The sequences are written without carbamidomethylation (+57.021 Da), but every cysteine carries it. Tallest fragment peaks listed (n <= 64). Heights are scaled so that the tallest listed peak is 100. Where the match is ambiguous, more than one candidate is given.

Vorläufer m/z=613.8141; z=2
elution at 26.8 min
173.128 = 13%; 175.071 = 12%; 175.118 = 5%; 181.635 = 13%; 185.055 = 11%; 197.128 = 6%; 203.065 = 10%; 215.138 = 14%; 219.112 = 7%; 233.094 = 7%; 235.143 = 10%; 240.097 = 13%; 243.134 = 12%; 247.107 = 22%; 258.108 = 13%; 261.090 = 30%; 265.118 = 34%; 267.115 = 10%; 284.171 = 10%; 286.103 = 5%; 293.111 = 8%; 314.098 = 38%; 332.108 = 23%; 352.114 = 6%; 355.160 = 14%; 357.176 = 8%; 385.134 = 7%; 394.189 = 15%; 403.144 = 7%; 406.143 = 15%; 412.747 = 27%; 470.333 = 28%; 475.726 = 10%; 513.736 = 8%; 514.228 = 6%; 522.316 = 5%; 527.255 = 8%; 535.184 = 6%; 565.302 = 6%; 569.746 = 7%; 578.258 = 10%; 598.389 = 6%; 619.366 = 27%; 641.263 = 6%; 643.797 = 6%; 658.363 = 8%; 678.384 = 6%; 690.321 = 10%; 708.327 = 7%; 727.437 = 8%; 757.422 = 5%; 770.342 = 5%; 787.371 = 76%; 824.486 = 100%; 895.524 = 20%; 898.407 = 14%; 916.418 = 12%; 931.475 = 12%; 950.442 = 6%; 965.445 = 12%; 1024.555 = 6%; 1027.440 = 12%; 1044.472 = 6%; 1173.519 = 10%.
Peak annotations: 470.333 y4, 598.389 y5, 727.437 y6, 824.486 y7, 412.747 y7^2, 895.524 y8, 1024.555 y9, 203.065 b2, 332.108 b3, 403.144 b4, 185.055 b2-H2O, 314.098 b3-H2O, 385.134 b4-H2O, 175.071 a2, 355.160 internal PEQ, 678.384 internal PEQPLL
Putative peptide: DSEAPEQPLLK
P(correct): 99%
PTMs: none | Chemical formula: C53H87N13O20 | Theoretical neutral mass: 1225.6190 Da | Precursor error: -4.4 ppm | Matched intensity: 36% | Backbone bonds with an ion: 6 of 10 | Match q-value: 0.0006 | Measured neutral mass: 1225.614 Da | Residues the ladder does not order: D1-S2, P8-K11
Probable second peptide in the scan: EYMEIEQEPYNEHK, 3+, precursor 613.60. Ions: 284.171 y2, 293.111 b2, 527.255 y4, 690.321 y5, 787.371 y6, 916.418 y7, 1044.472 y8, 1173.519 y9

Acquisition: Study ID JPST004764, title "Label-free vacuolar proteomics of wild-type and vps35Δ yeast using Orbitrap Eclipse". The biological material was derived from Saccharomyces cerevisiae. Sample conditions: strain: BY4741; material: isolated vacuoles; genotype: vps35 deletion; time: stationary phase. enzyme=trypsin. Tandem mass spectra were obtained on Orbitrap Eclipse by means of HCD fragmentation.